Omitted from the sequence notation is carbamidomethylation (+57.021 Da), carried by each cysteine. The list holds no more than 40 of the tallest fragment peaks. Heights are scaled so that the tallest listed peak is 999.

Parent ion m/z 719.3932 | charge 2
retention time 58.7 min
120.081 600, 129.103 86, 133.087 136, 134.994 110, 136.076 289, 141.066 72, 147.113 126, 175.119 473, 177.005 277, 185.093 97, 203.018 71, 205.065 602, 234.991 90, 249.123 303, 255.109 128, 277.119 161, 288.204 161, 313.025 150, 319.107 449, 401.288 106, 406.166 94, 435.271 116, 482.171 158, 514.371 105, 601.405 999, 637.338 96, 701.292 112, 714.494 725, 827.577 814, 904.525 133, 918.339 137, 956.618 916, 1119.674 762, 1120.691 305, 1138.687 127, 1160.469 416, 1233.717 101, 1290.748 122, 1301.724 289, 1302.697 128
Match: M[+15.9949]GNYELISLLLR [very strong, 99%]
Mods: oxidation on M1
Formula: C64H108N16O19S
Calculated monoisotopic mass: 1436.7697 Da
Error: +1.5 ppm
Precursor neutral mass: 1436.772 Da
Order not shown by the fragments: none
Fragment assignments:
mz,ion
601.405,y5
956.618,y8
827.577,y7
1119.674,y9
714.494,y6
205.065,b2
175.119,y1
319.107,b3
136.076,immonium Y
288.204,y2
482.171,b4
255.109,b3-CH4SO
1290.748,y11
401.288,y3
514.371,y4
1233.717,y10
141.066,b2-CH4SO

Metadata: Biological source: Homo sapiens. Cleaved with trypsin. The fragments were produced by HCD.